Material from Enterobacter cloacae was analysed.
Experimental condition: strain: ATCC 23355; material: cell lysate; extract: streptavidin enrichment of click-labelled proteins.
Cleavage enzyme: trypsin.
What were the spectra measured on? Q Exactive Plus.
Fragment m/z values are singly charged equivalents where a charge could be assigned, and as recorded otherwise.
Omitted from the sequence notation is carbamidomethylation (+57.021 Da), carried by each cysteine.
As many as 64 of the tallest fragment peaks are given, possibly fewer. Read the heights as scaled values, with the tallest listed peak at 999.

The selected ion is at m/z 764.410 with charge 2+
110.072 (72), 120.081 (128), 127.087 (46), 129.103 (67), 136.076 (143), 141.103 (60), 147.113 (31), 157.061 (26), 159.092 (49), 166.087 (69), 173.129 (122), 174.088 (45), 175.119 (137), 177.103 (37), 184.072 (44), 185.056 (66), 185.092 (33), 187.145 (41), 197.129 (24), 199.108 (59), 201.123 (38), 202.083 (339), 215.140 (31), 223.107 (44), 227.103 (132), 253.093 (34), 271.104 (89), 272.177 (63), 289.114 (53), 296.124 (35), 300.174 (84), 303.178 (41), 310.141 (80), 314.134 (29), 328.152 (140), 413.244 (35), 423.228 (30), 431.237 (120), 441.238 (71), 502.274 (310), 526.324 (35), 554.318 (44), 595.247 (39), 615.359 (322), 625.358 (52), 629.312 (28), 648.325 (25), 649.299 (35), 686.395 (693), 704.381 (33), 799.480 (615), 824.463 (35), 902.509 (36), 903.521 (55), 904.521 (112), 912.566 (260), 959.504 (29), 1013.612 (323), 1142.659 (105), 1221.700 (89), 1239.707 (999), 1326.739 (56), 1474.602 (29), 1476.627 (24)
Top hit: NSSPETLLALAQQR (confidence 0.99)
Modifications: none
Monoisotopic mass: 1526.8053 Da
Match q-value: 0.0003
Protein match: Imidazolonepropionase (hutI, A0A7H8UMK6)
Residues: 115-128
Order taken from the database: N1-S2
Fragment assignments: 174.088 a2, 175.119 y1, 184.072 b2-18, 185.056 b2-17, 185.092 int(SP), 187.145 int(TL-28), 197.129 int(TL-18), 199.108 int(PE-28), 202.083 b2, 215.140 int(TL), 227.103 int(PE), 271.104 b3-18, 289.114 b3, 296.124 int(SPE-18), 303.178 y2, 310.141 int(PET-18), 314.134 int(SPE), 328.152 int(PET), 431.237 y3, 441.238 int(PETL), 502.274 y4, 554.318 int(PETLL), 615.359 y5, 625.358 int(PETLLA), 686.395 y6, 799.480 y7, 912.566 y8, 1013.612 y9, 1142.659 y10, 1221.700 y11-18, 1239.707 y11, 1326.739 y12